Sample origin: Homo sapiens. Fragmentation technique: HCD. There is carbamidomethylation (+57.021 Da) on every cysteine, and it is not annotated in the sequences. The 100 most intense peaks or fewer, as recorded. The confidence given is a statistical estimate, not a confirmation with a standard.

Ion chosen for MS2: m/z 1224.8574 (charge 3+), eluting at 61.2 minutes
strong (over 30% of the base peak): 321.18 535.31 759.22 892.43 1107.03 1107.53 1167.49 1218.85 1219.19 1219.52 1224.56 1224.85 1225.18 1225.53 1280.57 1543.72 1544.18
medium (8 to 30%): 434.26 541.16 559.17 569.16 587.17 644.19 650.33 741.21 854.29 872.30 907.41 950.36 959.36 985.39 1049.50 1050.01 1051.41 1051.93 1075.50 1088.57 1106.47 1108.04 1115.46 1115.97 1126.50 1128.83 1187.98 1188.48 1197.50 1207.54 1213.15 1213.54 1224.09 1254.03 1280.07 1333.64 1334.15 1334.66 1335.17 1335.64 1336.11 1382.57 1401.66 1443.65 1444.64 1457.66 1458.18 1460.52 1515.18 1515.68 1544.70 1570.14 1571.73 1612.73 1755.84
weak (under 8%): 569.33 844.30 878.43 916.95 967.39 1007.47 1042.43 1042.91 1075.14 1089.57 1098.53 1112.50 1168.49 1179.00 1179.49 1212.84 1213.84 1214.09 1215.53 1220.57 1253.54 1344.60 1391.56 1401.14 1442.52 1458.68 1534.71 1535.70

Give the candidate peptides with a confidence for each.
{"ECCHGDLLECADDRADLAKYICENQDSISSK": "high"}

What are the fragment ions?
prec-H2O³⁺ iso1 1219.19; prec³⁺ 1224.85; y3 321.18; prec-H2O³⁺ iso2 1219.52; b6 759.22; y11 1280.57; y19²⁺ 1107.03; y10 1167.49; y19²⁺ iso1 1107.53; prec-H2O³⁺ 1218.85; y27²⁺ 1543.72; b18²⁺ 1051.41; y12 1443.65; b16²⁺ 959.36; b20-H2O²⁺ iso1 1188.48; b19²⁺ 1115.46; b6-H2O 741.21; b16-H2O²⁺ 950.36; b19²⁺ iso1 1115.97; b7 872.30; b19-H2O²⁺ 1106.47; y15 1755.84; b12 1460.52; b20-H2O²⁺ 1187.98; b4-H2O 569.16; b4 587.17; y19²⁺ iso2 1108.04; a4 559.17; y26²⁺ iso1 1515.68; b8 985.39; y4 434.26; y18²⁺ 1049.50; b7-H2O 854.29; y22²⁺ 1280.07; y18²⁺ iso1 1050.01; y26²⁺ 1515.18; y25²⁺ 1457.66; y13 1571.73; b5 644.19; y10 iso1 1168.49; y9 1007.47; b21²⁺ 1253.54; y24²⁺ 1401.14; a7 844.30; y27-H2O²⁺ 1534.71; y19-NH3²⁺ 1098.53; b18-H2O²⁺ 1042.43; b12-H2O 1442.52; y8 878.43; b8-H2O 967.39; y23²⁺ 1344.60

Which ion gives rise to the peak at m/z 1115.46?
The peak at m/z 1115.46 is the ion b19²⁺, which here means the first 19 residues (ECCHGDLLECADDRADLAK), charge 2+.

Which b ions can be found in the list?
b4, b5, b6, b7, b8, b12, b16, b18, b19 and b21.